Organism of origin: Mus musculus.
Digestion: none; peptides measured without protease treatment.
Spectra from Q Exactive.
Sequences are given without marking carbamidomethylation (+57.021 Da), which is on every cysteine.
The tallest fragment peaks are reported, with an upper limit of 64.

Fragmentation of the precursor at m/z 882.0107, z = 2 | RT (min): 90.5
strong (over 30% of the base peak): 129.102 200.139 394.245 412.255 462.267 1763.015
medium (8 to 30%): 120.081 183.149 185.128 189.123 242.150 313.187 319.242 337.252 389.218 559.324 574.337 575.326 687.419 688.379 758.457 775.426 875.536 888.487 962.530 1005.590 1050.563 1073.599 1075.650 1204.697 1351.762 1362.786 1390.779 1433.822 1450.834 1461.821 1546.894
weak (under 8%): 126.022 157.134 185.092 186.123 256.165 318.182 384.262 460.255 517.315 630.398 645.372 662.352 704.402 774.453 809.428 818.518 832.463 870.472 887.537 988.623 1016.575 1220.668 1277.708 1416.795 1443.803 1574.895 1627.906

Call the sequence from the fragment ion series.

The precursor sits at m/z 882.0107 with charge 2+, so the neutral mass is 1762.007 Da.

y-ion ladder, read starting at the C-terminus, from H2O plus a proton (19.018):
y2 189.123: +170.105 = perhaps A + V, or G + L/I (order unknown)
y 818.518: +629.395 = an unresolved gap
y 875.536: +57.018 = G
y 988.623: +113.087 = L/I
y 1075.650: +87.027 = S
y 1204.697: +129.047 = E
y 1351.762: +147.065 = F
y 1450.834: +99.072 = V
MH+ - last y ion: 312.18 = an unresolved gap

The b-ion series, read from the N-terminus, with a start of 1.007 (one proton):
b2 185.092: +184.085 = perhaps P + S (order unknown)
b3 313.187: +128.095 = K
b4 412.255: +99.068 = V
b5 559.324: +147.069 = F
b 888.487: +329.163 = an unresolved gap
b 1073.599: +185.112 = perhaps G + K (order unknown)
b 1220.668: +147.069 = F
b 1390.779: +170.111 = perhaps A + V, or G + L/I (order unknown)
b 1461.821: +71.042 = A
b 1574.895: +113.074 = L/I
Remaining mass between the last b ion and MH+ - H2O: 170.11 = perhaps A + V, or G + L/I (order unknown)

The complement of y 818.518 lies 128.10 from b 1073.599: K

Result: <gap 184.085>KVFESLGKF<gap 170.111>AL<gap 170.105>, incomplete where a mass is shown. Mass does not tell L from I, so L stands for either.

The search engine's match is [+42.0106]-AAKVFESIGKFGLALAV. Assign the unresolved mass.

184.085: [+42.0106]-AA, 184.085 by calculation
170.111: GL, 170.106 by calculation
170.105: AV, 170.106 by calculation
Its calculated mass is 1762.003 Da, and the precursor gives 1762.007.

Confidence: confident
Annotation:
- Imm-F, 120.081
- internal LA-CO, 157.134
- b2, 185.092
- internal LA, 185.128
- internal GK, 186.123
- y2, 189.123
- internal AK, 200.139
- internal GLA, 242.150
- internal ALA, 256.165
- b3, 313.187
- internal FGL, 318.182
- a4, 384.262
- internal FGLA, 389.218
- b4-H2O, 394.245
- b4, 412.255
- b5, 559.324
- y8, 818.518
- b8-H2O, 870.472
- y9, 875.536
- b8, 888.487
- y10, 988.623
- b10, 1073.599
- y11, 1075.650
- y12, 1204.697
- b11, 1220.668
- y13, 1351.762
- a13, 1362.786
- b13, 1390.779
- y14-NH3, 1433.822
- b14-H2O, 1443.803
- y14, 1450.834
- b14, 1461.821
- a15, 1546.894
- b15, 1574.895
- b16-H2O, 1627.906
- precursor, 1763.015